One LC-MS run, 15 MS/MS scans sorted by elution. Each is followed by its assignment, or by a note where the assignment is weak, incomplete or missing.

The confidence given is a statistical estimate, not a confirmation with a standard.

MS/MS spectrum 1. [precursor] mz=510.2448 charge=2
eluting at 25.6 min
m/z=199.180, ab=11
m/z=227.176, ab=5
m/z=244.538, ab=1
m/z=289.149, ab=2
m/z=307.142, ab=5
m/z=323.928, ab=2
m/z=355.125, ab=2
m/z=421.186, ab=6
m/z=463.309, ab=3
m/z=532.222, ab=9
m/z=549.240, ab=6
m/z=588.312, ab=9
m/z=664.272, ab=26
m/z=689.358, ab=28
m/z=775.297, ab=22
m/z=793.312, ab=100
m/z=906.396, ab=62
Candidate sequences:
1. ILEDQNC(+57.02)K, probability 99%
Theoretical neutral mass: 1018.4753 Da
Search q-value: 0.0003
Peaks accounted for: 307.14: y2 +C(+57.02)K; 421.19: y3 +N; 549.24: y4 +Q; 664.27: y5 +D; 793.31: y6 +E; 906.40: y7 +L; 227.18: b2 +IL; 532.22: y4-NH3; 775.30: y6-H2O; 199.18: a2

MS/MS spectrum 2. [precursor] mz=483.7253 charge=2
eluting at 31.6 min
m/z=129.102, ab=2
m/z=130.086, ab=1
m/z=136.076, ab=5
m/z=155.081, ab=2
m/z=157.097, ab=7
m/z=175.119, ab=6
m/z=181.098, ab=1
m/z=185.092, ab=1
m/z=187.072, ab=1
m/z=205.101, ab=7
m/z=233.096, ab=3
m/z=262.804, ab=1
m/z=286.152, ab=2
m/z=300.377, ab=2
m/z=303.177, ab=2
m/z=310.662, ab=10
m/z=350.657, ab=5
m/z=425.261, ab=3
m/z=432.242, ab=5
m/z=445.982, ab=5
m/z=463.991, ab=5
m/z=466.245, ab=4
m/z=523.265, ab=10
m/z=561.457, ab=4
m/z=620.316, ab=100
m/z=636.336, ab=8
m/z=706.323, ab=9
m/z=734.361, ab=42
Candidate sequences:
1. TMNPGYAGR, probability 99%
Theoretical neutral mass: 965.4389 Da
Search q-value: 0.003
Peaks accounted for: 175.12: y1 +R; 303.18: y3 +AG; 466.25: y4 +Y; 523.27: y5 +G; 620.32: y6 +P; 310.66: y6^2+; 734.36: y7 +N; 233.10: b2 +TM; 286.15: y3-NH3; 205.10: a2; 155.08: internal-PG; 136.08: immonium Y

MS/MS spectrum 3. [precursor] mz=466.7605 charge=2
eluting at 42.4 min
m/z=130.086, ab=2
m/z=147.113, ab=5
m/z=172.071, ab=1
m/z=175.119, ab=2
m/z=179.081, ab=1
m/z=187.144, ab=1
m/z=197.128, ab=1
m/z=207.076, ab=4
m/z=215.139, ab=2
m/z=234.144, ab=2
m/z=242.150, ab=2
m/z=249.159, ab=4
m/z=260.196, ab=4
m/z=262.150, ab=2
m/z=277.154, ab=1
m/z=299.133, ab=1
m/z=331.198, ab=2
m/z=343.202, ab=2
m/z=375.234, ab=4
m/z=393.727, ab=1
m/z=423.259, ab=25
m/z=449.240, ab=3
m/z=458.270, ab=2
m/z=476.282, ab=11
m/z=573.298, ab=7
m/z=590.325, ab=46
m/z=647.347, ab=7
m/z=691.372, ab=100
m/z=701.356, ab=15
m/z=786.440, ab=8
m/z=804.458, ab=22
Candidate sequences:
1. GALTNTLSR, probability 99%
Theoretical neutral mass: 931.5087 Da
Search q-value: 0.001
Peaks accounted for: 175.12: y1 +R; 262.15: y2 +S; 375.23: y3 +L; 476.28: y4 +T; 590.33: y5 +N; 691.37: y6 +T; 804.46: y7 +L; 242.15: b3 +GAL; 458.27: y4-H2O; 573.30: y5-NH3; 786.44: y7-H2O; 393.73: y7-H2O^2+; 187.14: internal-LT-CO; 197.13: internal-LT-H2O; 215.14: internal-LT

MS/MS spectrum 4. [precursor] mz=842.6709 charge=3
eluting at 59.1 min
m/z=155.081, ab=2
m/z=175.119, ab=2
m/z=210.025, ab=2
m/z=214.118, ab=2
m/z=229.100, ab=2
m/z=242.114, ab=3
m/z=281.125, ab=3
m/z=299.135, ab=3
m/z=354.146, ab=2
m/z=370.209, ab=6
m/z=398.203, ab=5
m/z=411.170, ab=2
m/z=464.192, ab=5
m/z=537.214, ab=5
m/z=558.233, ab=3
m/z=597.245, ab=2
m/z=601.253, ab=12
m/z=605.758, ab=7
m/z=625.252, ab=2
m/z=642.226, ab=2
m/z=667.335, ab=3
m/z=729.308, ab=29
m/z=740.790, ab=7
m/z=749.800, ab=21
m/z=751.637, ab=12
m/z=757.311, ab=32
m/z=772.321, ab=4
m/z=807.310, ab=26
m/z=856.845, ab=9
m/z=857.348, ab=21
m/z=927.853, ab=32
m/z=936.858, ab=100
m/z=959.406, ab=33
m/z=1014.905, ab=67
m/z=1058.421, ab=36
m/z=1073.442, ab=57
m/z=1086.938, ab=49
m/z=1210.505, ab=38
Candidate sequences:
1. C(+39.99)LPGSGVC(+57.02)VDC(+57.02)QHNTEGAHC(+57.02)ER, probability 70%
Peaks accounted for: 175.12: y1 +R; 464.19: y3 +C(+57.02)E; 601.25: y4 +H; 729.31: y6 +GA; 959.41: y8 +TE; 1073.44: y9 +N; 1210.51: y10 +H; 605.76: y10^2+; 749.80: y12^2+ +C(+57.02)Q; 807.31: y13^2+ +D; 856.85: y14^2+ +V; 936.86: y15^2+ +C(+57.02); 1014.91: y17^2+ +GV; 1058.42: y18^2+ +S; 1086.94: y19^2+ +G; 757.31: y20^3+ +P; 354.15: b3 +C(+39.99)LP; 411.17: b4 +G; 927.85: b17^2+; 597.25: y10-NH3^2+; 740.79: y12-H2O^2+; 537.21: b6-H2O; 229.10: a2; 155.08: internal-PG; 242.11: internal-PGS; 299.14: internal-PGSG; 398.20: internal-PGSGV; 558.23: internal-PGSGVC(+57.02)

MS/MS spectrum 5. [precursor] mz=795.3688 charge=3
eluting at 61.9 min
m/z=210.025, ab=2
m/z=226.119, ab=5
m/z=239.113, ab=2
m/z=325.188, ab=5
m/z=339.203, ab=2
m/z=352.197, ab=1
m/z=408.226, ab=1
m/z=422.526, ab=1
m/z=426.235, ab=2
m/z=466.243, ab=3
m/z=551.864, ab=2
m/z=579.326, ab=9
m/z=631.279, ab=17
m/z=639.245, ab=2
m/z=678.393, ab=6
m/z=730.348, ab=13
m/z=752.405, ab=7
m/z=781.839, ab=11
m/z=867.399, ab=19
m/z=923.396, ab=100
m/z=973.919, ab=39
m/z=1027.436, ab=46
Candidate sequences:
1. IPQVTPADSGEYVC(+57.02)HVSN(-17.03)GAGSR, probability 35%
Peaks accounted for: 631.28: y7; 730.35: y8 +V; 867.40: y9 +H; 1027.44: y10 +C(+57.02); 781.84: y15^2+; 923.40: y18^2+ +PAD; 973.92: y19^2+ +T; 339.20: b3 +IPQ; 226.12: internal-PQ; 325.19: internal-PQV; 426.24: internal-PQVT

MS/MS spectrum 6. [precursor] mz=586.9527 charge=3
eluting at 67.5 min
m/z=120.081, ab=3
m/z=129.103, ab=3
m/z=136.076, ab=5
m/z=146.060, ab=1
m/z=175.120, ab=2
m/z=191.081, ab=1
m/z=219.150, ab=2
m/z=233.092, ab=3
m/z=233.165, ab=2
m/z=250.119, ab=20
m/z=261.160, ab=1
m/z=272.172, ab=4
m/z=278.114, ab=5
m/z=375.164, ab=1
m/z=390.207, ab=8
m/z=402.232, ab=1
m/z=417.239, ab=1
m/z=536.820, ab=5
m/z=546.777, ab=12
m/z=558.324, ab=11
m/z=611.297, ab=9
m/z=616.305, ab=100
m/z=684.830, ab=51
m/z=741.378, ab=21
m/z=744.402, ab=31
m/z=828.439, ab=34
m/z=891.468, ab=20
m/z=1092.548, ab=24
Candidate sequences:
1. NYIFENSFKPEAGSR, probability 99%
Theoretical neutral mass: 1757.8373 Da
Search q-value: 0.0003
Peaks accounted for: 175.12: y1 +R; 390.21: y4 +AGS; 616.31: y6 +PE; 744.40: y7 +K; 891.47: y8 +F; 1092.55: y10 +NS; 546.78: y10^2+; 611.30: y11^2+ +E; 684.83: y12^2+ +F; 741.38: y13^2+ +I; 278.11: b2 +NY; 250.12: a2; 233.17: internal-IF-CO; 261.16: internal-IF; 120.08: immonium F; 136.08: immonium Y

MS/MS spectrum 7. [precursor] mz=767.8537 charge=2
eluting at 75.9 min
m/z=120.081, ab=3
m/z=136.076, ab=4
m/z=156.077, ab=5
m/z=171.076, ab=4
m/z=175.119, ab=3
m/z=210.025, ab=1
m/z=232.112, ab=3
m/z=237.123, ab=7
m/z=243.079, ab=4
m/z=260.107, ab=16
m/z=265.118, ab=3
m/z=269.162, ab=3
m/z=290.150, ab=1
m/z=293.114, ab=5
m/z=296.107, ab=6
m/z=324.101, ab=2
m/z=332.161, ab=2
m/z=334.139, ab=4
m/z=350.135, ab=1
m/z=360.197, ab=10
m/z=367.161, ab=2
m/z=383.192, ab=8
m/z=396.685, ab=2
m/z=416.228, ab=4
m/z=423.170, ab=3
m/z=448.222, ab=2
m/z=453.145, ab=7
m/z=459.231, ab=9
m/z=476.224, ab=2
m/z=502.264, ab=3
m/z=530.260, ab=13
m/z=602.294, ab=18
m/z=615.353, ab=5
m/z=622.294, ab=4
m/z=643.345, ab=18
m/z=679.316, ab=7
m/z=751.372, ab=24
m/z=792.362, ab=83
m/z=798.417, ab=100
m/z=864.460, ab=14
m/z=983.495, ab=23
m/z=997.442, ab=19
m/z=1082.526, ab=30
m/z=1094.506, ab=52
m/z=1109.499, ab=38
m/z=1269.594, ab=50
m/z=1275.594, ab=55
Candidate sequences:
1. VC(+57.02)YEGQPVGEFIH, probability 99%
Theoretical neutral mass: 1533.6922 Da
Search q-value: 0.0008
Peaks accounted for: 156.08: y1 +H; 269.16: y2 +I; 416.23: y3 +F; 602.29: y5 +GE; 798.42: y7 +PV; 983.50: y9 +GQ; 1275.59: y11 +YE; 260.11: b2 +VC(+57.02); 423.17: b3 +Y; 232.11: a2; 265.12: internal-YE-CO; 293.11: internal-YE; 296.11: internal-C(+57.02)Y-CO; 324.10: internal-C(+57.02)Y; 334.14: internal-GEF; 350.14: internal-YEG; 383.19: internal-PVGE; 453.15: internal-C(+57.02)YE; 530.26: internal-PVGEF; 643.35: internal-PVGEFI; 120.08: immonium F; 136.08: immonium Y

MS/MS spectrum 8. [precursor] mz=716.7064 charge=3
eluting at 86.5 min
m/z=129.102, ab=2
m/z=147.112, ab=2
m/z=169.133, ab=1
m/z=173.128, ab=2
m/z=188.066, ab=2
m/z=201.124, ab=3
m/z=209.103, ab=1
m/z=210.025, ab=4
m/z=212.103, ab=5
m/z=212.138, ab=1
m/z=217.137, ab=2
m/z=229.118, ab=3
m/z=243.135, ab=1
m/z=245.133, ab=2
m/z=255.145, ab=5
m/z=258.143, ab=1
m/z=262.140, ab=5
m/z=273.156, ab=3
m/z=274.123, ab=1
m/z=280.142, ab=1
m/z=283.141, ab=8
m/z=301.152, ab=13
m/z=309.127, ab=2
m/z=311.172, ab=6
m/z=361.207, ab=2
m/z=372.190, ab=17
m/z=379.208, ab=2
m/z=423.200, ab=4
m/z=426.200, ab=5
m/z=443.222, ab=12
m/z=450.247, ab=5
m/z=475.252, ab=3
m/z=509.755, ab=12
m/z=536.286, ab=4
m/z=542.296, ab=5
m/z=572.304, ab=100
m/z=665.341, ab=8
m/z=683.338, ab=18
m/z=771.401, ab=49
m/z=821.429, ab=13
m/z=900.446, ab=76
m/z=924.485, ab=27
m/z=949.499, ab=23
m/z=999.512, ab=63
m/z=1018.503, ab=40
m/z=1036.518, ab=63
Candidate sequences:
1. (+43.01)-GSLAAVAHAQSLVEAQPNVDK, probability 85%
Theoretical neutral mass: 2147.0971 Da
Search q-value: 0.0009
Peaks accounted for: 147.11: y1 +K; 262.14: y2 +D; 361.21: y3 +V; 475.25: y4 +N; 572.30: y5 +P; 771.40: y7 +AQ; 900.45: y8 +E; 999.51: y9 +V; 924.49: y18^2+; 188.07: b2 +(+43.01)-GS; 301.15: b3 +L; 372.19: b4 +A; 443.22: b5 +A; 542.30: b6 +V; 821.43: b9 +AHA; 1036.52: b11 +QS; 129.10: y1-H2O; 683.34: y6-NH3; 283.14: b3-H2O; 1018.50: b11-H2O; 509.76: b11-H2O^2+; 273.16: a3; 173.13: internal-SL-CO; 201.12: internal-SL; 209.10: internal-AH; 212.10: internal-PN; 229.12: internal-VE; 280.14: internal-AHA; 311.17: internal-PNV; 379.21: internal-AVAH; 426.20: internal-EAQP

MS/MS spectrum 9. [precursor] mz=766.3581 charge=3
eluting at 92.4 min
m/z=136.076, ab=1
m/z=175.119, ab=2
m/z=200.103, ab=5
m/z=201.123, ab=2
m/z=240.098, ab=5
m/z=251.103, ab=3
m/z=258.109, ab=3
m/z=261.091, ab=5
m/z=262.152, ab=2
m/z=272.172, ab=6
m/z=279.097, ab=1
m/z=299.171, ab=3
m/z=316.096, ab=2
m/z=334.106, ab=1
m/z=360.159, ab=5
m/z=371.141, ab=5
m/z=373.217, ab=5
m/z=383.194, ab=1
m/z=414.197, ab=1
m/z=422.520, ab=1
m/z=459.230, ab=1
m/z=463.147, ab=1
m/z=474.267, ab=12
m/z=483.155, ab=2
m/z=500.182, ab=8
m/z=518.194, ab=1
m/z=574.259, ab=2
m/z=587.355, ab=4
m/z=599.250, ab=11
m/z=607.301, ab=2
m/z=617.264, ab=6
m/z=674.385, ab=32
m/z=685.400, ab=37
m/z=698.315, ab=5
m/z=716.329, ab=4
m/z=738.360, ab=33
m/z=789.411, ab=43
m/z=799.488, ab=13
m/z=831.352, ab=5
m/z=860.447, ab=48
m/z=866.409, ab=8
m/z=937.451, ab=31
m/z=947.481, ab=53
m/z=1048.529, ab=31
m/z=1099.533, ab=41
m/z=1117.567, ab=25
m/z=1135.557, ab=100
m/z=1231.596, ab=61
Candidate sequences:
1. EQMEVVN(+0.98)MSLSTSADSLTTPR, probability 90%
Theoretical neutral mass: 2296.0563 Da
Peaks accounted for: 175.12: y1 +R; 272.17: y2 +P; 373.22: y3 +T; 474.27: y4 +T; 587.36: y5 +L; 674.39: y6 +S; 789.41: y7 +D; 860.45: y8 +A; 947.48: y9 +S; 1048.53: y10 +T; 1135.56: y11 +S; 258.11: b2 +EQ; 518.19: b4 +ME; 617.26: b5 +V; 716.33: b6 +V; 831.35: b7 +N(+0.98); 240.10: b2-H2O; 371.14: b3-H2O; 500.18: b4-H2O; 599.25: b5-H2O; 698.32: b6-H2O; 201.12: internal-SL; 261.09: internal-ME; 316.10: internal-N(+0.98)MS-H2O; 334.11: internal-N(+0.98)MS; 360.16: internal-MEV; 459.23: internal-MEVV

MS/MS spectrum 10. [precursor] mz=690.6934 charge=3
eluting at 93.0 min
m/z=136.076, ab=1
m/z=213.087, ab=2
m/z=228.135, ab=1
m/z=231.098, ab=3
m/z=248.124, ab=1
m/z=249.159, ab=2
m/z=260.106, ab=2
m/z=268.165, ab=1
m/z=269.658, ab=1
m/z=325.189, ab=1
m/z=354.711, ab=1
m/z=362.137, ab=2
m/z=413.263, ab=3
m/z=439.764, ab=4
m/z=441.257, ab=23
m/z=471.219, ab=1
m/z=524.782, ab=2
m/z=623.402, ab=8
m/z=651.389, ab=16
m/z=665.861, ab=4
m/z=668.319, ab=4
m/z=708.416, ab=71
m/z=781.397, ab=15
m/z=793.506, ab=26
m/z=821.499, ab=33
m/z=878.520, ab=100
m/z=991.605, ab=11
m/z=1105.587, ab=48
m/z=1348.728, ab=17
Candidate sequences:
1. RGGAVPIGIGIGNADITEMQT, probability 90%
Theoretical neutral mass: 2069.0575 Da
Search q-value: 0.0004
Peaks accounted for: 248.12: y2 +QT; 441.26: b5; 269.66: b6^2+ +P; 651.39: b7 +I; 708.42: b8 +G; 354.71: b8^2+; 821.50: b9 +I; 878.52: b10 +G; 439.76: b10^2+; 991.61: b11 +I; 1348.73: b15; 231.10: y2-NH3; 362.14: y3-NH3; 665.86: b15-H2O^2+; 413.26: a5; 623.40: a7; 793.51: a9; 228.14: internal-GAV; 260.11: internal-MQ; 268.17: internal-AVP; 325.19: internal-GAVP

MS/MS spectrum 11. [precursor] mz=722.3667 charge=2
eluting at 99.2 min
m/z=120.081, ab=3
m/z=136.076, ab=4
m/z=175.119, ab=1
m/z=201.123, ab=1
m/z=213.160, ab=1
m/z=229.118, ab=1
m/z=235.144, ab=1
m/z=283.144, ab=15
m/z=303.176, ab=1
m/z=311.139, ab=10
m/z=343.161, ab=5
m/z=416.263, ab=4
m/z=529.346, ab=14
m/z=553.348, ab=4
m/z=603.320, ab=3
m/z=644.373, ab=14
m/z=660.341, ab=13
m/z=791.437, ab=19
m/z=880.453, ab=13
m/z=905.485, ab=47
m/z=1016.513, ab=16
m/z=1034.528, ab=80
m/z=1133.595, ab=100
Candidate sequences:
1. FYVENFDILQR, probability 99%
Theoretical neutral mass: 1442.7194 Da
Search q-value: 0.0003
Peaks accounted for: 175.12: y1 +R; 303.18: y2 +Q; 416.26: y3 +L; 529.35: y4 +I; 644.37: y5 +D; 791.44: y6 +F; 905.49: y7 +N; 1034.53: y8 +E; 1133.60: y9 +V; 311.14: b2 +FY; 1016.51: y8-H2O; 283.14: a2; 201.12: internal-VE-CO; 229.12: internal-VE; 343.16: internal-VEN; 120.08: immonium F; 136.08: immonium Y

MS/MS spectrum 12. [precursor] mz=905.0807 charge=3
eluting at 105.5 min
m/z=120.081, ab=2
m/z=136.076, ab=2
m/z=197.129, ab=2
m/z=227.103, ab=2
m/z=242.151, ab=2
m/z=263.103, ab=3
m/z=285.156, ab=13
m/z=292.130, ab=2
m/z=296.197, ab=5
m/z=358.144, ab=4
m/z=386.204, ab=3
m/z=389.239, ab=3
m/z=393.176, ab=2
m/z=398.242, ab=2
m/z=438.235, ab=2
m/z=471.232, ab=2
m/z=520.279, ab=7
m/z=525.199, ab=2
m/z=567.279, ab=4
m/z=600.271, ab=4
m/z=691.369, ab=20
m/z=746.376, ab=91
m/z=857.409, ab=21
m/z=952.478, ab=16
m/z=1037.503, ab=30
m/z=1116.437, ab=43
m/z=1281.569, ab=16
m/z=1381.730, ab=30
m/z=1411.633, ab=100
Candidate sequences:
1. VANTPSGPVEAFDFDEYQPEMLEK, probability 90%
Theoretical neutral mass: 2712.2265 Da
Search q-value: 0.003
Peaks accounted for: 389.24: y3 +LEK; 520.28: y4 +M; 746.38: y6 +PE; 1037.50: y8 +YQ; 1281.57: y10 +DE; 285.16: b3 +VAN; 386.20: b4 +T; 952.48: b10; 857.41: y7-NH3; 197.13: internal-PV; 227.10: internal-PE; 263.10: internal-FD; 292.13: internal-YQ; 358.14: internal-PEM; 438.24: internal-PSGPV; 525.20: internal-FDFD; 567.28: internal-PSGPVE; 600.27: internal-PEMLE; 120.08: immonium F; 136.08: immonium Y

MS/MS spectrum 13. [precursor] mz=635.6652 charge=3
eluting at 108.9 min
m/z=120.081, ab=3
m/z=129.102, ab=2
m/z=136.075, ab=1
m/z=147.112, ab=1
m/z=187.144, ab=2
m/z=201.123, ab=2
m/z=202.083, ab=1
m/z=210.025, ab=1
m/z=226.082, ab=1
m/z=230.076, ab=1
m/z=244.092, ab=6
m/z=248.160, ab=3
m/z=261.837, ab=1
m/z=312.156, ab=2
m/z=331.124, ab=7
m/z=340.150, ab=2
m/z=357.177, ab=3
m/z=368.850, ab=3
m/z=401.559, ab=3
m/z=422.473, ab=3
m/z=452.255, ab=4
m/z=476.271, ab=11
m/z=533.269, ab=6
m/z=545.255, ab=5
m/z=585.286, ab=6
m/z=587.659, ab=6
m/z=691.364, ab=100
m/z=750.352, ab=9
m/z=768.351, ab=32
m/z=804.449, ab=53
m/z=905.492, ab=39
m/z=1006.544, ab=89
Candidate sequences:
1. QDILN(+0.98)NSLTTLSQDITK, probability 85%
2. QDILNN(+0.98)SLTTLSQDITK, probability 5%
Theoretical neutral mass: 1903.9739 Da
Peaks accounted for, assuming the first: 147.11: y1 +K; 248.16: y2 +T; 476.27: y4 +DI; 691.36: y6 +SQ; 804.45: y7 +L; 905.49: y8 +T; 1006.54: y9 +T; 244.09: b2 +QD; 357.18: b3 +I; 585.29: b5 +LN(+0.98); 129.10: y1-H2O; 226.08: b2-H2O; 340.15: b3-NH3; 452.26: b4-H2O; 768.35: b7-H2O; 201.12: internal-SL; 202.08: internal-NS; 230.08: internal-N(+0.98)N; 331.12: internal-SQD

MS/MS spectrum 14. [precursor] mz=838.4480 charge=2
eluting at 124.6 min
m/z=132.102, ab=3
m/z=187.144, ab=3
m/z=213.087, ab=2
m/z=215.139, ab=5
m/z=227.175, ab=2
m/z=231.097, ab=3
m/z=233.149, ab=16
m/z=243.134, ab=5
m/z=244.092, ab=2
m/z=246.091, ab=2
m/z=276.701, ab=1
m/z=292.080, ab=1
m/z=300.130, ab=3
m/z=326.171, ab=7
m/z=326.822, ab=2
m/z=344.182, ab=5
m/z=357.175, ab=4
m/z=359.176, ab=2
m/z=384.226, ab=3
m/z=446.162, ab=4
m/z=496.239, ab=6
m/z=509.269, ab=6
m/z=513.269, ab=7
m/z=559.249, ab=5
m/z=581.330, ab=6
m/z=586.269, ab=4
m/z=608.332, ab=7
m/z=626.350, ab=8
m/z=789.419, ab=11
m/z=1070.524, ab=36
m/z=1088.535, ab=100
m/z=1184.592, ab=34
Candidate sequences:
1. VGLNELYNGQILETI, probability 99%
Theoretical neutral mass: 1674.8829 Da
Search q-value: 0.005
Peaks accounted for: 132.10: y1 +I; 233.15: y2 +T; 384.23: b4; 513.27: b5 +E; 626.35: b6 +L; 789.42: b7 +Y; 1088.54: b10 +NGQ; 215.14: y2-H2O; 344.18: y3-H2O; 496.24: b5-NH3; 1070.52: b10-H2O; 1184.59: b11-NH3; 213.09: internal-ET-H2O; 227.18: internal-IL; 231.10: internal-ET; 243.13: internal-EL; 244.09: internal-NE; 300.13: internal-NGQ; 357.18: internal-LNE

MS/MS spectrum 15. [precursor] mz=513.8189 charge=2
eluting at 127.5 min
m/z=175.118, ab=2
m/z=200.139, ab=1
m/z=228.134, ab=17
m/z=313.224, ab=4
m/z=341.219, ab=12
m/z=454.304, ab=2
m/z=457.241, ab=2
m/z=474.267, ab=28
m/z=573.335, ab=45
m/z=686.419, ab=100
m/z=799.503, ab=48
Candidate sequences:
1. (+43.01)-ALILVGLER, probability 85%
Theoretical neutral mass: 1025.6233 Da
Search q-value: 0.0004
Peaks accounted for: 175.12: y1 +R; 474.27: y4 +GLE; 573.34: y5 +V; 686.42: y6 +L; 799.50: y7 +I; 228.13: b2 +(+43.01)-AL; 341.22: b3 +I; 454.30: b4 +L; 457.24: y4-NH3; 200.14: a2; 313.22: a3

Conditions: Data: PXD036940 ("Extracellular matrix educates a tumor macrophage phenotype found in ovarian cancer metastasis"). This one is from Homo sapiens. Sample conditions: clinical group: ovarian cancer metastasis; extract: ECM enrichment, urea solubilization, trypsin digest. The peptides come from proteins digested with trypsin. Note that the instrument was Q Exactive.